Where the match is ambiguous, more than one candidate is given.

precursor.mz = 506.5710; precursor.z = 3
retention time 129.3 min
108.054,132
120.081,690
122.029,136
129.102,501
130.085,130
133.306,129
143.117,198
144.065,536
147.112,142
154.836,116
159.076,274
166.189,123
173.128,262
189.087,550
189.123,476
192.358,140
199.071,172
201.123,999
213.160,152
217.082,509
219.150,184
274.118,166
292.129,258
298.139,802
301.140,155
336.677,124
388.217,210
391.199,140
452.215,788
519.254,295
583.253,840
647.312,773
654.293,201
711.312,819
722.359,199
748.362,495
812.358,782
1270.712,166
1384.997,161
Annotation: 120.08 is imm. F | 129.10 is y1-H2O | 130.09 is y1-NH3 | 147.11 is y1 | 159.08 is internal-TG | 189.09 is a2 | 199.07 is b2-H2O | 201.12 is y2-NH3 | 217.08 is b2 | 292.13 is y5²⁺ | 298.14 is b3-H2O | 388.22 is y4-CH4SO | 452.22 is y4 | 519.25 is y5-CH4SO | 583.25 is y5 | 647.31 is y7-CH4SO | 654.29 is y6 | 711.31 is y7 | 748.36 is y8-CH4SO | 812.36 is y8
Hits:
#1 DTVFSGVTGAMSM(ox)AK (98%)
Modified residues: oxidation on M13 | Matched intensity: 73% | From protein: Perilipin-4 (PLIN4, Q96Q06) | Protein positions: 995-1009 | Protein's organism: Homo sapiens | Order not shown by the fragments: D1-T2, V3-V7, S12-A14

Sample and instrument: The biological material was derived from Homo sapiens. Label-free proteomics compared omental adipose tissue from individuals with gestational diabetes mellitus and individuals with normal glucose tolerance to find proteins linked to insulin resistance. Six patients per group were analysed, and follow-up knockdown work used 3T3-L1 adipocytes. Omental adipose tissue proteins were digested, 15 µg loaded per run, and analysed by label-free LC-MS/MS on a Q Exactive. Sample details: material: omental adipose tissue; method: label-free, Q Exactive. The peptides come from proteins digested with trypsin. The method of fragmentation was HCD.